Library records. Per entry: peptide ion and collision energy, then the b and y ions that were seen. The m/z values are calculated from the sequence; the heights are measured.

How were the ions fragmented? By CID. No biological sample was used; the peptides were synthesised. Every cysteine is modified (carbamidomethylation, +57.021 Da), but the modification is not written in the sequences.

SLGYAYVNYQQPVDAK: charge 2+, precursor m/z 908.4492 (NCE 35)
333.177 1200 = y3 / 421.208 500 = b4
432.245 100 = y4 / 474.743 1700 = y8^2
492.245 800 = b5 / 529.298 10000 = y5
531.764 200 = y9^2 / 655.309 1200 = b6
657.357 2700 = y6 / 662.830 200 = y11^2
698.349 300 = y12^2 / 754.377 2200 = b7
779.880 1100 = y13^2 / 785.415 2400 = y7
808.391 2500 = y14^2 / 864.933 300 = y15^2
868.420 1400 = b8 / 948.479 3101 = y8
1031.483 1200 = b9 / 1062.521 9302 = y9
1159.542 1899 = b10 / 1161.590 5498 = y10
1287.600 6201 = b11 / 1324.653 4700 = y11
1395.690 2400 = y12 / 1483.722 1700 = b13
1598.749 1801 = b14 / 1615.775 100 = y14
1669.786 700 = b15

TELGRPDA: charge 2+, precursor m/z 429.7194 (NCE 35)
205.082 200 = y2 / 231.098 6201 = b2
302.135 600 = y3 / 314.674 300 = y6^2
344.182 1200 = b3 / 379.196 100 = y7^2
385.196 500 = b7^2 / 401.203 300 = b4
458.236 200 = y4 / 515.257 3101 = y5
557.304 600 = b5 / 628.341 10000 = y6

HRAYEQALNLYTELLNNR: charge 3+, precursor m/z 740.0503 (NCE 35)
289.162 500 = y2 / 393.188 400 = b6^2
403.205 4500 = y3 / 428.707 1600 = b7^2
430.235 400 = y7^2 / 485.249 2300 = b8^2
511.767 300 = y8^2 / 516.289 4299 = y4
528.268 400 = b4 / 542.270 5000 = b9^2
568.309 200 = y9^2 / 598.812 6802 = b10^2
625.330 300 = y10^2 / 629.373 2500 = y5
657.310 500 = b5 / 680.344 7500 = b11^2
681.872 2400 = y11^2 / 717.391 400 = y12^2
730.868 3301 = b12^2 / 758.416 2100 = y6
781.420 200 = y13^2 / 785.369 200 = b6
795.389 4800 = b13^2 / 851.931 8198 = b14^2
856.406 500 = b7 / 859.463 5098 = y7
908.473 10000 = b15^2 / 965.495 2200 = b16^2
969.490 800 = b8 / 1022.527 4600 = y8
1083.533 400 = b9 / 1135.611 700 = y9
1196.617 600 = b10 / 1249.654 700 = y10
1359.680 100 = b11

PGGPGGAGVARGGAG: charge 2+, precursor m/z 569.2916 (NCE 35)
204.098 300 = y3 / 212.103 600 = b3
261.119 200 = y4 / 309.156 300 = b4
358.196 900 = y9^2 / 366.177 800 = b5
386.707 100 = y10^2 / 415.217 900 = y11^2
417.220 700 = y5 / 423.199 900 = b6
439.236 1100 = b11^2 / 463.744 3401 = y12^2
467.746 1000 = b12^2 / 488.258 3401 = y6
492.254 6802 = y13^2 / 494.236 2600 = b7
496.257 1000 = b13^2 / 520.765 2200 = y14^2
531.776 3701 = b14^2 / 551.257 10000 = b8
587.326 700 = y7 / 644.347 4199 = y8
650.326 1100 = b9 / 715.385 2000 = y9
721.363 500 = b10 / 772.406 2500 = y10
829.427 1200 = y11 / 877.464 800 = b11
926.480 1600 = y12 / 934.485 400 = b12
983.502 1300 = y13 / 991.507 100 = b13
1040.523 900 = y14

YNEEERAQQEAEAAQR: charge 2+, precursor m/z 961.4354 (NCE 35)
278.114 200 = b2 / 303.178 200 = y2
374.215 600 = y3 / 407.156 300 = b3
445.252 6001 = y4 / 510.723 100 = b8^2
536.199 300 = b4 / 574.294 1000 = y5
629.318 7900 = y11^2 / 639.273 300 = b10^2
645.331 5898 = y6 / 665.241 200 = b5
674.792 300 = b11^2 / 693.840 10000 = y12^2
739.313 200 = b12^2 / 758.361 6201 = y13^2
774.374 2300 = y7 / 821.342 2300 = b6
822.882 1400 = y14^2 / 874.380 200 = b15^2
879.904 800 = y15^2 / 892.380 900 = b7
902.433 2100 = y8 / 1020.438 1700 = b8
1030.491 2500 = y9 / 1101.528 6602 = y10
1148.497 1500 = b9 / 1277.539 5898 = b10
1348.576 1600 = b11 / 1477.619 6802 = b12
1548.656 1600 = b13 / 1619.693 1600 = b14
1747.752 2700 = b15

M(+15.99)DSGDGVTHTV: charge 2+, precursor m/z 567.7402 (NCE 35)
219.134 1100 = y2 / 263.070 9102 = b2
307.169 100 = y6^2 / 350.102 2900 = b3
356.193 2900 = y3 / 364.682 200 = y7^2
407.123 700 = b4 / 436.709 400 = y9^2
457.241 10000 = y4 / 458.677 2900 = b9^2
509.201 7002 = b10^2 / 522.150 4900 = b5
556.309 1801 = y5 / 579.172 300 = b6
613.330 7500 = y6 / 678.240 3601 = b7
728.357 2800 = y7 / 779.288 900 = b8
785.379 8398 = y8 / 872.411 8398 = y9
916.346 1600 = b9 / 987.438 1300 = y10
1017.394 100 = b10

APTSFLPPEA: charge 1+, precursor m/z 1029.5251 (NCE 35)
316.150 400 = y3 / 413.203 10000 = y4
504.245 200 = b5 / 526.287 900 = y5
617.329 2200 = b6 / 714.382 700 = b7
940.477 1801 = b9

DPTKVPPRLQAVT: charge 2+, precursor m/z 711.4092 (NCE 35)
314.135 400 = b3 / 441.264 200 = y8^2
442.230 900 = b4 / 541.298 2500 = b5
554.846 400 = y10^2 / 566.827 200 = b10^2
602.346 500 = b11^2 / 605.369 600 = y11^2
638.351 500 = b6 / 651.880 2500 = b12^2
653.896 8701 = y12^2 / 784.468 200 = y7
881.520 10000 = y8 / 980.589 2200 = y9
1108.684 200 = y10

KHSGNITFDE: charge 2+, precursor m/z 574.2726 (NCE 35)
263.087 3000 = y2 / 266.161 600 = b2
353.193 400 = b3 / 410.215 1400 = b4
443.233 800 = b8^2 / 500.746 10000 = b9^2
510.225 300 = y9^2 / 511.203 2300 = y4
524.258 1100 = b5 / 624.288 1100 = y5
637.342 4099 = b6 / 738.330 3701 = y6
795.352 600 = y7 / 882.384 1000 = y8
885.458 3301 = b8 / 1000.485 1200 = b9
1019.443 200 = y9

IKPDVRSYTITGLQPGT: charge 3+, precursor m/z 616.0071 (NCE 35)
242.186 200 = b2 / 274.140 1100 = y3
587.335 100 = b10^2 / 637.859 100 = b11^2
666.370 100 = b12^2 / 722.912 500 = b13^2
786.941 10000 = b14^2 / 802.918 200 = y15^2
863.978 300 = b16^2